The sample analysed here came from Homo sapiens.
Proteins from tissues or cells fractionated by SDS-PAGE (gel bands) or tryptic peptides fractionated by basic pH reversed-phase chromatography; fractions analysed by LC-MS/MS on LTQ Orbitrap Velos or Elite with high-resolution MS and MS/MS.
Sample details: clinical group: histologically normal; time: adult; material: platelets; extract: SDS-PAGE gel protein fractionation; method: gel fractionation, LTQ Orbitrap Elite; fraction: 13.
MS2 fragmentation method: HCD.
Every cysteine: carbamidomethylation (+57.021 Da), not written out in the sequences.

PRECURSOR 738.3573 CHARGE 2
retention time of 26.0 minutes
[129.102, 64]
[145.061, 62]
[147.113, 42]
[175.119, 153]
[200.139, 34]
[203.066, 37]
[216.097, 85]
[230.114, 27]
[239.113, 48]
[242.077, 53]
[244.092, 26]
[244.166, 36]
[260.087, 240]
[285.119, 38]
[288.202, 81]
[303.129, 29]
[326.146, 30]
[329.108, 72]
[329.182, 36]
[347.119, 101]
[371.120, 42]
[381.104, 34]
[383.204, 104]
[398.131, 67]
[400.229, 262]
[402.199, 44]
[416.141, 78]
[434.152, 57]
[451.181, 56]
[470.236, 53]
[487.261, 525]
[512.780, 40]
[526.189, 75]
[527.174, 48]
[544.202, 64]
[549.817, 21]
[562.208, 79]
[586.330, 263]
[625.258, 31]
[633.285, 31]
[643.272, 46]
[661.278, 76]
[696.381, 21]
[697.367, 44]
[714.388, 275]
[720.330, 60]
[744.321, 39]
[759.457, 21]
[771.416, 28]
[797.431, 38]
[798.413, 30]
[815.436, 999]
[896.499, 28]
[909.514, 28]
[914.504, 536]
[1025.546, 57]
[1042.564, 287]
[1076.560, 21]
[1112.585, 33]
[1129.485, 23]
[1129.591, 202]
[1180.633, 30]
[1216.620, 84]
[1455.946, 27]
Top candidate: SGDSSQVTQVSPQR
Match probability: 99%
Other candidates: none
Formula: C58H98N20O25 | Monoisotopic mass: 1474.7012 Da
Fragment annotation:
  145.06 b2
  175.12 y1
  203.07 internal-DS
  216.10 internal-SQ
  230.11 internal-TQ
  242.08 b3-H2O
  260.09 b3
  285.12 internal-SSQ-H2O
  303.13 internal-SSQ
  329.11 b4-H2O
  329.18 internal-QVT
  347.12 b4
  383.20 y3-NH3
  400.23 y3
  402.20 internal-SSQV
  416.14 b5-H2O
  434.15 b5
  470.24 y4-NH3
  487.26 y4
  512.78 y9-H2O^2
  544.20 b6-H2O
  562.21 b6
  586.33 y5
  633.29 a7
  643.27 b7-H2O
  661.28 b7
  696.38 y6-H2O
  697.37 y6-NH3
  714.39 y6
  744.32 b8-H2O
  797.43 y7-H2O
  798.41 y7-NH3
  815.44 y7
  896.50 y8-H2O
  914.50 y8
  1042.56 y9
  1129.59 y10
  1216.62 y11